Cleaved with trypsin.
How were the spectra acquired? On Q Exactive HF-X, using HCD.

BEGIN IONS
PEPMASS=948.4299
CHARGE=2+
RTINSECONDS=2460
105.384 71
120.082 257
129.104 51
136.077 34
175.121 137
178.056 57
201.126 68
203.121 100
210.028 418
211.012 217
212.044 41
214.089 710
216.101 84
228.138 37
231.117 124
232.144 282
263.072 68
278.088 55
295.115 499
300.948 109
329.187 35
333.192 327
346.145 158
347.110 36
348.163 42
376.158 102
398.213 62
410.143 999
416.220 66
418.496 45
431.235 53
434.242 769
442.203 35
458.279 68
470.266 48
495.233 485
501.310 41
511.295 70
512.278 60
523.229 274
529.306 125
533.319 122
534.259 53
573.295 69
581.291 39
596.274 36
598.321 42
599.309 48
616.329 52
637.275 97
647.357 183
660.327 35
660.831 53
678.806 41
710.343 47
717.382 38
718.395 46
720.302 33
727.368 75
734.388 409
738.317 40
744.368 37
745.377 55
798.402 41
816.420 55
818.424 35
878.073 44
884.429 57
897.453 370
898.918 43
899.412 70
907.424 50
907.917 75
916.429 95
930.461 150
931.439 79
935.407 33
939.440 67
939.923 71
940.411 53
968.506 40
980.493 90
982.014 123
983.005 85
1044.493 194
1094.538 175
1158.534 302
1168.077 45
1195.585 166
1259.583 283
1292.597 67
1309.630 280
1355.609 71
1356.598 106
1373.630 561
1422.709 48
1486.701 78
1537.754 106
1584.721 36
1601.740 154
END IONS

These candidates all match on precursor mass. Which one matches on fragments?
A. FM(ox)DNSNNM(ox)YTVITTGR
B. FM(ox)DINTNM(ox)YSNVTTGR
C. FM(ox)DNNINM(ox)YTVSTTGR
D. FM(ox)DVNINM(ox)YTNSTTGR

Best fit: B
For the b and y ions, the match counts are 8 for A, 17 for B, 8 for C and 9 for D.

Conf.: secure, 99%
Marked peaks: 410.143 (b3); 434.242 (y4); 1373.630 (y12); 295.115 (b2); 495.233 (a4); 734.388 (y7); 897.453 (y8); 333.192 (y3); 1158.534 (y10); 1259.583 (y11); 232.144 (y2); 1309.630 (y12-CH4SO); 523.229 (b4); 120.082 (imm(F)); 1044.493 (y9); 647.357 (y6); 1094.538 (y10-CH4SO); 1195.585 (y11-CH4SO); 346.145 (b3-CH4SO); 1601.740 (y14); 175.121 (y1); 231.117 (b2-CH4SO); 1356.598 (y12-NH3); 1537.754 (y14-CH4SO); 376.158 (internal M(ox)DI); 637.275 (b5); 916.429 (precursor-CH4SO++); 980.493 (y9-CH4SO); 216.101 (internal NT); 939.923 (precursor-NH3++); 1355.609 (y12-H2O); 201.126 (internal VT); 263.072 (internal M(ox)D); 416.220 (internal NVTT); 1422.709 (y13-CH4SO); 678.806 (y12-NH3++); 738.317 (b6); 228.138 (internal IN); 1584.721 (y14-NH3); 329.187 (internal INT); 136.077 (imm(Y)); 935.407 (b8-CH4SO)